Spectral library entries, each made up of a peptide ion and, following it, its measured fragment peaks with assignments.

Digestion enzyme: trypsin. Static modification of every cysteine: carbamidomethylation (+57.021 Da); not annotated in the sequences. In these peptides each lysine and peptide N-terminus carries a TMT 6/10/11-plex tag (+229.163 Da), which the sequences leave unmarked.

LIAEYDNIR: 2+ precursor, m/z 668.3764
m/z: 112.0845; rel: 40
m/z: 113.0697; rel: 47
m/z: 115.0855; rel: 34
m/z: 116.0689; rel: 175
m/z: 119.0480; rel: 53
m/z: 132.0695; rel: 35
m/z: 136.0747; rel: 562; ion: imm. Y
m/z: 155.1161; rel: 57
m/z: 156.1120; rel: 77
m/z: 157.1073; rel: 30; ion: y1-H2O
m/z: 157.1322; rel: 42; ion: internal IA-CO
m/z: 158.0919; rel: 335; ion: y1-NH3
m/z: 173.0899; rel: 71; ion: internal AE-CO
m/z: 175.1175; rel: 999; ion: y1
m/z: 175.1562; rel: 70
m/z: 176.1580; rel: 129
m/z: 183.1119; rel: 86
m/z: 185.1263; rel: 35; ion: internal IA
m/z: 185.1349; rel: 44
m/z: 185.1628; rel: 40
m/z: 185.6327; rel: 49
m/z: 186.1528; rel: 52
m/z: 187.1293; rel: 38
m/z: 188.1580; rel: 119
m/z: 192.1460; rel: 46
m/z: 199.6318; rel: 47
m/z: 200.1383; rel: 256; ion: internal NI-CO
m/z: 201.0844; rel: 78; ion: internal AE
m/z: 202.0850; rel: 41
m/z: 213.1195; rel: 28
m/z: 228.1339; rel: 66; ion: internal NI
m/z: 230.0766; rel: 57; ion: internal DN
m/z: 230.1690; rel: 475; ion: whole tag
m/z: 296.6827; rel: 38
m/z: 315.2585; rel: 112; ion: a1
m/z: 343.2515; rel: 207; ion: b1
m/z: 345.2125; rel: 36
m/z: 368.1892; rel: 45
m/z: 385.2200; rel: 34; ion: y3-NH3
m/z: 398.2551; rel: 27
m/z: 402.2445; rel: 385; ion: y3
m/z: 428.3402; rel: 52; ion: a2
m/z: 456.3356; rel: 230; ion: b2
m/z: 500.2572; rel: 37
m/z: 527.3715; rel: 134; ion: b3
m/z: 628.4200; rel: 41; ion: a4
m/z: 651.3619; rel: 42
m/z: 656.4154; rel: 315; ion: b4
m/z: 659.3729; rel: 83; ion: prec-H2O(2+)
m/z: 659.8573; rel: 49; ion: prec-NH3(2+)
m/z: 680.3338; rel: 157; ion: y5
m/z: 791.4756; rel: 31
m/z: 809.3751; rel: 105; ion: y6
m/z: 819.4805; rel: 66; ion: b5
m/z: 880.4124; rel: 309; ion: y7
m/z: 934.5013; rel: 309; ion: b6
m/z: 993.4990; rel: 296; ion: y8
m/z: 1020.5510; rel: 39; ion: a7
m/z: 1048.5491; rel: 216; ion: b7
m/z: 1106.5830; rel: 89
m/z: 1161.6246; rel: 76; ion: b8
m/z: 1162.6050; rel: 35
m/z: 1177.6173; rel: 105
m/z: 1178.6222; rel: 362
Chance of being right: 99%

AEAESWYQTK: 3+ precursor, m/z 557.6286
m/z: 101.0718; rel: 39; ion: imm. Q
m/z: 108.0442; rel: 34
m/z: 115.0510; rel: 38
m/z: 119.0480; rel: 55
m/z: 120.0795; rel: 63
m/z: 132.0424; rel: 34
m/z: 132.0791; rel: 252
m/z: 136.0749; rel: 999; ion: imm. Y
m/z: 137.0763; rel: 73; ion: imm. Y 13C
m/z: 140.0716; rel: 39
m/z: 142.0647; rel: 133
m/z: 144.0785; rel: 37
m/z: 153.9816; rel: 36
m/z: 158.1377; rel: 38
m/z: 159.0615; rel: 37
m/z: 159.0902; rel: 946; ion: imm. W
m/z: 169.0602; rel: 34
m/z: 170.0579; rel: 117
m/z: 171.0763; rel: 59
m/z: 173.1501; rel: 57
m/z: 176.1668; rel: 35
m/z: 181.0558; rel: 40
m/z: 184.1049; rel: 72
m/z: 187.0857; rel: 92
m/z: 188.1565; rel: 50
m/z: 214.1340; rel: 44
m/z: 221.0966; rel: 37
m/z: 222.0970; rel: 38
m/z: 230.1708; rel: 69; ion: whole tag
m/z: 284.1026; rel: 34
m/z: 352.6885; rel: 41
m/z: 402.2393; rel: 41
m/z: 428.7288; rel: 40
m/z: 430.2496; rel: 76; ion: b2
m/z: 442.3191; rel: 35
m/z: 471.3126; rel: 36
m/z: 477.3206; rel: 390; ion: y2
m/z: 478.3133; rel: 53
m/z: 478.3375; rel: 43
m/z: 479.7220; rel: 36
m/z: 501.2897; rel: 40; ion: b3
m/z: 515.6910; rel: 56
m/z: 526.8235; rel: 38
m/z: 535.2245; rel: 36
m/z: 542.8132; rel: 40
m/z: 549.7893; rel: 35
m/z: 566.2450; rel: 39
m/z: 588.3525; rel: 207; ion: y3-NH3
m/z: 605.3781; rel: 359; ion: y3
m/z: 621.8386; rel: 44
m/z: 630.3188; rel: 40; ion: b4
m/z: 631.3369; rel: 37
m/z: 632.3321; rel: 39
m/z: 634.3336; rel: 35
m/z: 690.3644; rel: 75
m/z: 699.3463; rel: 116; ion: b5-H2O
m/z: 717.3623; rel: 473; ion: b5
m/z: 751.4221; rel: 65; ion: y4-NH3
m/z: 768.4462; rel: 145; ion: y4
m/z: 774.3763; rel: 69
m/z: 841.4323; rel: 38
m/z: 875.4445; rel: 84; ion: a6
m/z: 903.4393; rel: 137; ion: b6
m/z: 937.4441; rel: 64
Chance of being right: 99%